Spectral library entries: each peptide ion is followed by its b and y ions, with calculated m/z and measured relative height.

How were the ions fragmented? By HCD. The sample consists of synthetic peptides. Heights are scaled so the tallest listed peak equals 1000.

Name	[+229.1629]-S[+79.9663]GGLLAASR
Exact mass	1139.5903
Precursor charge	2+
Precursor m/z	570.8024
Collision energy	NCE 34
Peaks
<175.119, 1000> "y(1)"
<262.151, 180> "y(2)"
<333.188, 170> "y(3)"
<397.169, 460> "b(1)"
<404.225, 340> "y(4)"
<511.211, 130> "b(3)"
<517.309, 330> "y(5)"
<624.296, 480> "b(4)"
<630.393, 70> "y(6)"
<687.415, 160> "y(7)"
<737.380, 470> "b(5)"
<744.436, 720> "y(8)"
<808.417, 350> "b(6)"
<879.454, 180> "b(7)"
<966.486, 70> "b(8)"
//

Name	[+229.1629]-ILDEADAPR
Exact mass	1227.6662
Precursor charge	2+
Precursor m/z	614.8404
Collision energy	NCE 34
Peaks
<175.119, 200> "y(1)"
<272.172, 110> "y(2)"
<343.209, 1000> "y(3)"
<343.254, 230> "b(1)"
<456.338, 70> "b(2)"
<458.236, 10> "y(4)"
<529.273, 70> "y(5)"
<571.365, 220> "b(3)"
<658.315, 150> "y(6)"
<700.408, 60> "b(4)"
<771.445, 20> "b(5)"
<886.472, 230> "b(6)"
<957.509, 30> "b(7)"
//

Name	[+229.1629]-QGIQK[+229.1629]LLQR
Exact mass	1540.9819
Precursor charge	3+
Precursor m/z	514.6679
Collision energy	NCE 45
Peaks
<175.119, 1000> "y(1)"
<303.178, 120> "y(2)"
<358.229, 370> "b(1)"
<415.250, 580> "b(2)"
<416.262, 240> "y(3)"
<507.329, 800> "b(5)^2+"
<507.835, 540> "y(6)^2+"
<528.334, 470> "b(3)"
<529.346, 250> "y(4)"
<563.871, 240> "b(6)^2+"
<564.377, 170> "y(7)^2+"
<592.887, 130> "y(8)^2+"
<620.413, 30> "b(7)^2+"
<656.393, 350> "b(4)"
<886.604, 40> "y(5)"
<1013.651, 30> "b(5)"
<1014.662, 30> "y(6)"
<1184.768, 80> "y(8)"
//

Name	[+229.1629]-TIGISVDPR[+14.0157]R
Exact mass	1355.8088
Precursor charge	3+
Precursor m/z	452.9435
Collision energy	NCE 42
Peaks
<173.121, 20> "y(2)^2+"
<175.119, 320> "y(1)"
<221.648, 1000> "y(3)^2+"
<331.218, 210> "b(1)"
<442.288, 70> "y(3)"
<444.302, 100> "b(2)"
<501.323, 310> "b(3)"
<614.407, 80> "b(4)"
<701.440, 60> "b(5)"
<915.535, 50> "b(7)"
//

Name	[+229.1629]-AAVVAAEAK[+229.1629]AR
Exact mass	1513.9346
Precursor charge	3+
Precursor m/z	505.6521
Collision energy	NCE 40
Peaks
<175.119, 540> "y(1)"
<246.156, 90> "y(2)"
<301.207, 320> "b(1)"
<302.211, 60> "y(3)^2+"
<337.729, 630> "y(4)^2+"
<372.244, 540> "b(2)"
<402.250, 40> "y(5)^2+"
<437.769, 80> "y(6)^2+"
<471.313, 1000> "b(3)"
<473.288, 110> "y(7)^2+"
<522.822, 240> "y(8)^2+"
<570.381, 740> "b(4)"
<572.356, 170> "y(9)^2+"
<603.414, 70> "y(3)"
<607.875, 330> "y(10)^2+"
<635.400, 300> "b(9)^2+"
<641.418, 560> "b(5)"
<670.919, 250> "b(10)^2+"
<674.451, 140> "y(4)"
<712.456, 260> "b(6)"
<803.494, 110> "y(5)"
<841.498, 160> "b(7)"
<874.531, 200> "y(6)"
<912.535, 50> "b(8)"
<945.568, 360> "y(7)"
<1044.636, 260> "y(8)"
<1143.705, 40> "y(9)"
//

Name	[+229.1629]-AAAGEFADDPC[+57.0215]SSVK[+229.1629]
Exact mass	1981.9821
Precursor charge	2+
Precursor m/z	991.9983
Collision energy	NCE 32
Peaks
<301.207, 140> "b(1)"
<372.244, 170> "b(2)"
<376.276, 260> "y(1)"
<443.282, 160> "b(3)"
<475.344, 70> "y(2)"
<500.303, 70> "b(4)"
<562.376, 80> "y(3)"
<629.346, 200> "b(5)"
<649.408, 80> "y(4)"
<776.414, 120> "b(6)"
<809.439, 20> "y(5)"
<847.451, 90> "b(7)"
<906.492, 1000> "y(6)"
<962.478, 260> "b(8)"
<1021.519, 200> "y(7)"
<1077.505, 720> "b(9)"
<1136.546, 70> "y(8)"
<1207.583, 70> "y(9)"
<1334.588, 20> "b(11)"
<1354.651, 70> "y(10)"
<1421.620, 10> "b(12)"
<1483.694, 10> "y(11)"
<1508.652, 20> "b(13)"
<1540.715, 50> "y(12)"
<1607.721, 30> "b(14)"
<1611.752, 30> "y(13)"
<1682.789, 30> "y(14)"
//

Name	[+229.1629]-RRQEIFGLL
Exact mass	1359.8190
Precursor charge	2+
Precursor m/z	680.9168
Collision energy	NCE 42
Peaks
<132.102, 194> "y(1)"
<245.186, 224> "y(2)"
<302.207, 45> "y(3)"
<400.240, 1000> "b(4)^2+"
<449.276, 60> "y(4)"
<456.782, 149> "b(5)^2+"
<530.317, 194> "b(6)^2+"
<542.372, 60> "b(2)"
<558.827, 358> "b(7)^2+"
<615.369, 134> "b(8)^2+"
<799.474, 30> "b(4)"
<975.562, 75> "y(8)"
<1116.648, 30> "b(7)"
//

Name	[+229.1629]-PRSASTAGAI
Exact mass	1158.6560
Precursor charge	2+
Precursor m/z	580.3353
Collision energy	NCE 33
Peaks
<132.102, 170> "y(1)"
<203.139, 120> "y(2)"
<260.160, 30> "y(3)"
<331.198, 20> "y(4)"
<415.240, 70> "b(6)^2+"
<450.759, 180> "b(7)^2+"
<479.269, 600> "b(8)^2+"
<514.788, 1000> "b(9)^2+"
<641.393, 10> "b(4)"
<728.425, 20> "b(5)"
<829.473, 30> "b(6)"
<900.510, 100> "b(7)"
<957.531, 160> "b(8)"
<1028.569, 110> "b(9)"
//

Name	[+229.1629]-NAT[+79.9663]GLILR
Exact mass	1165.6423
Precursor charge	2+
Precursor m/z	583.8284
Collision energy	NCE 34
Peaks
<175.119, 1000> "y(1)"
<288.203, 220> "y(2)"
<344.213, 240> "b(1)"
<401.287, 220> "y(3)"
<415.250, 170> "b(2)"
<571.393, 610> "y(5)"
<596.264, 40> "b(3)"
<653.286, 30> "b(4)"
<766.370, 140> "b(5)"
<879.454, 100> "b(6)"
//